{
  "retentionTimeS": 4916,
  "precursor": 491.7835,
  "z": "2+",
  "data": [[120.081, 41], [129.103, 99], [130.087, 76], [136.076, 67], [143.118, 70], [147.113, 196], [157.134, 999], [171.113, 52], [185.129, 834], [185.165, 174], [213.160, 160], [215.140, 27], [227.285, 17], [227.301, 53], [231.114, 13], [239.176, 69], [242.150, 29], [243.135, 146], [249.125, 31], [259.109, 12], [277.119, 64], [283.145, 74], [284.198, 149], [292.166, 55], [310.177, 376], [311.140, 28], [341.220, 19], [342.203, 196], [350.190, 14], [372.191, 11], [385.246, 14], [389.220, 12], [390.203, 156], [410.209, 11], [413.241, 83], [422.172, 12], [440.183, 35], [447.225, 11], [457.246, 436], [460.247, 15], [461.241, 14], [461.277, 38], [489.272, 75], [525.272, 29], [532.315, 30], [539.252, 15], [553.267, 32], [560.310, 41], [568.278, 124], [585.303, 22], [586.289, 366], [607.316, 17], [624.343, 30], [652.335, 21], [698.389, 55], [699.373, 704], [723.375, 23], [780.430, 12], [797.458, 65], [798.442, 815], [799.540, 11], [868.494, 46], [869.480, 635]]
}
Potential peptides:
1. LAVIFYEK	weak
2. LAVIFEYK	very weak
These differ by one swap of neighbours.
Peak identities for the leading candidate: 120.081: immonium F | 129.103: y(1)-H2O+ | 130.087: y(1)-NH3+ | 136.076: immonium Y | 143.118: int. AV-CO | 147.113: y(1)+ | 157.134: a(2)+ | 171.113: int. AV | 185.129: b(2)+ | 185.165: int. VI-CO | 213.160: int. VI | 283.145: int. FY-CO | 284.198: b(3)+ | 311.140: int. FY | 350.190: y(5)++ | 422.172: int. FYE-H2O | 440.183: int. FYE | 553.267: int. IFYE | 568.278: y(4)-H2O+ | 586.289: y(4)+ | 699.373: y(5)+ | 780.430: y(6)-H2O+ | 798.442: y(6)+ | 869.480: y(7)+

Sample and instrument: Source species: Arabidopsis thaliana. Recorded for this sample: strain: Col-0; material: seedlings, 7-day-old; extract: streptavidin pull-down of biotinylated proteins, on-bead trypsin digest. Digestion: trypsin. Instrument and fragmentation method: Orbitrap Exploris 480, HCD.